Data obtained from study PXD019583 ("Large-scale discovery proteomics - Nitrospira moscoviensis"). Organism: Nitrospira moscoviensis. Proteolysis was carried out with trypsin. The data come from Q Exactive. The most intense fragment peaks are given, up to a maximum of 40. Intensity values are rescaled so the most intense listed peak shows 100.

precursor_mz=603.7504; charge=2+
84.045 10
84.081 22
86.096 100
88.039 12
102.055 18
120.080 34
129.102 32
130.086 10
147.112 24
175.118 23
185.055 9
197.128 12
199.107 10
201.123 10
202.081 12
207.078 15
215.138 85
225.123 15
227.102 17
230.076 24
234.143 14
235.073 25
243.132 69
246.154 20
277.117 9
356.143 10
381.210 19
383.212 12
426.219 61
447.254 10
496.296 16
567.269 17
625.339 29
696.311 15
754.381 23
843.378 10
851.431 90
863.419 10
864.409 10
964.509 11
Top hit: M[Oxidation]SEFEADFSK
Confidence in the match: very high, 99%
Runners-up: none in contention
Elemental formula: C52H75N11O20S | Calculated monoisotopic mass: 1205.4911 Da | Error: -4.0 ppm | Explained intensity: 28% | Backbone bonds with an ion: 7 of 9 | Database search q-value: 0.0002 | Source protein: Uncharacterized protein (NITMOv2_4282, A0A0K2GIG8) | Protein positions: 219-228 | Taxon: Nitrospira moscoviensis | Precursor neutral mass: 1205.486 Da
Peak assignments:
- Imm-E-H2O, 84.045
- Imm-K-NH3, 84.081
- Imm-D, 88.039
- Imm-E, 102.055
- Imm-F, 120.080
- y1-H2O+, 129.102
- y1-NH3+, 130.086
- y1+, 147.112
- a2+, 207.078
- y2+, 234.143
- b2+, 235.073
- y3+, 381.210
- y5+, 567.269
- y6+, 696.311
- y7+, 843.378
Another precursor seems to contribute: ELLPEELHAR, 2+, precursor 603.82. Ions: y1+ 175.118, b2+ 243.132, y2+ 246.154, y3+ 383.212, y4+ 496.296, y5+ 625.339, y6+ 754.381, y7+ 851.431, y8+ 964.509